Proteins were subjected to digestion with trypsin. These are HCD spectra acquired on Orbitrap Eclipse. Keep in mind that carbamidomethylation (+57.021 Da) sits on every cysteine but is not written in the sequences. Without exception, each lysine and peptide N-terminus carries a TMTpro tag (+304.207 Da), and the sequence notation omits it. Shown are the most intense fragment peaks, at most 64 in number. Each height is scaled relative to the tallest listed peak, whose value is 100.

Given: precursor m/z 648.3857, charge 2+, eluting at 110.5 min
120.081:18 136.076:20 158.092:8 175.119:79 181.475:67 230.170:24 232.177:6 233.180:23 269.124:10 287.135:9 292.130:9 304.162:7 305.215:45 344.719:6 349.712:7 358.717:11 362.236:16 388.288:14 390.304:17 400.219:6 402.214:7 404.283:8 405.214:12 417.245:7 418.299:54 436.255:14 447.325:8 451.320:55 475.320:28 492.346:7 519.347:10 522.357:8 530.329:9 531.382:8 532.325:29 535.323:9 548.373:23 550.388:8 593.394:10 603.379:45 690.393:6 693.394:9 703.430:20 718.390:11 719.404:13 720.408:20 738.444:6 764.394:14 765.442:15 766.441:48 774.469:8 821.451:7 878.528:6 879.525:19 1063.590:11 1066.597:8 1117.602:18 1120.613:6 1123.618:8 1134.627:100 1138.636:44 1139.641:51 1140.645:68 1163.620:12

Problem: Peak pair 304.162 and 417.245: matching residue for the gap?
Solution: Gap: 113.083 | Match: leucine or isoleucine (L/I) | Residue mass: 113.084

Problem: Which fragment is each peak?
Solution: 175.119 = y1 | 304.162 = y2 | 417.245 = y3 | 530.329 = y4 | 693.394 = y5 | 821.451 = y6 | 362.236 = b1 | 475.320 = b2 | 603.379 = b3 | 766.441 = b4 | 879.525 = b5 | 158.092 = y1-NH3 | 287.135 = y2-NH3 | 400.219 = y3-NH3 | 447.325 = a2 | 738.444 = a4 | 405.214 = int IQY | 136.076 = Imm-Y | 305.215 = tag ion

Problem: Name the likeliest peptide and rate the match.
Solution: GIQYLIER (prob. 0.99)

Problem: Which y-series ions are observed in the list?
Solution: y1, y2, y3, y4, y5 and y6.